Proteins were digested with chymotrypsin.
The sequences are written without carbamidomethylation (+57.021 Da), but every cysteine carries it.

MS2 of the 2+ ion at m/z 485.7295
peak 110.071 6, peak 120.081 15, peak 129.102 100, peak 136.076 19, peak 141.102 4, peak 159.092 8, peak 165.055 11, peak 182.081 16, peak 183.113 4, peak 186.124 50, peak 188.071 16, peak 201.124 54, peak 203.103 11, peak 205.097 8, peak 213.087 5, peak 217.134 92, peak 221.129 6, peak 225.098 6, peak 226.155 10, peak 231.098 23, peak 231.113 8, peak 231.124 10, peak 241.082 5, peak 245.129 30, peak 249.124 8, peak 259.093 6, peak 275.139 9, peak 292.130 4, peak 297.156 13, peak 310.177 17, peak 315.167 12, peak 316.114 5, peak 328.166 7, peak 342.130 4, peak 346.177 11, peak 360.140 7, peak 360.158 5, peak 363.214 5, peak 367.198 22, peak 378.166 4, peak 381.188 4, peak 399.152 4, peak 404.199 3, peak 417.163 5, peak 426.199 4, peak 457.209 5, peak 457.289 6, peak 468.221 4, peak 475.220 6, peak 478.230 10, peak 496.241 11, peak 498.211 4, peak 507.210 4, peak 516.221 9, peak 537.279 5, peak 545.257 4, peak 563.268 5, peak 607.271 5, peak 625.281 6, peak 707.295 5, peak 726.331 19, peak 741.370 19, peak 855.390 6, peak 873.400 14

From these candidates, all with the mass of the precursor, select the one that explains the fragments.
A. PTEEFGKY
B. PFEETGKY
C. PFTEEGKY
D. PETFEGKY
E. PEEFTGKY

PFTEEGKY, labeled C. Series b and y, matched ions: 4 for A, 6 for B, 10 for C, 6 for D and 4 for E.

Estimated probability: 0.99
Assigned peaks:
217.134 → a2
245.129 → b2
367.198 → y3
136.076 → immonium Y
726.331 → y6
310.177 → y2
182.081 → y1
120.081 → immonium F
873.400 → y7
297.156 → EGK-H2O internal
315.167 → EGK internal
346.177 → b3
496.241 → y4
478.230 → y4-H2O
328.166 → b3-H2O
360.140 → TEE internal
475.220 → b4
625.281 → y5
855.390 → y7-H2O
607.271 → y5-H2O
457.209 → b4-H2O
360.158 → FTE-H2O internal
316.114 → EEG internal
417.163 → TEEG internal
507.210 → FTEE internal
342.130 → TEE-H2O internal
378.166 → FTE internal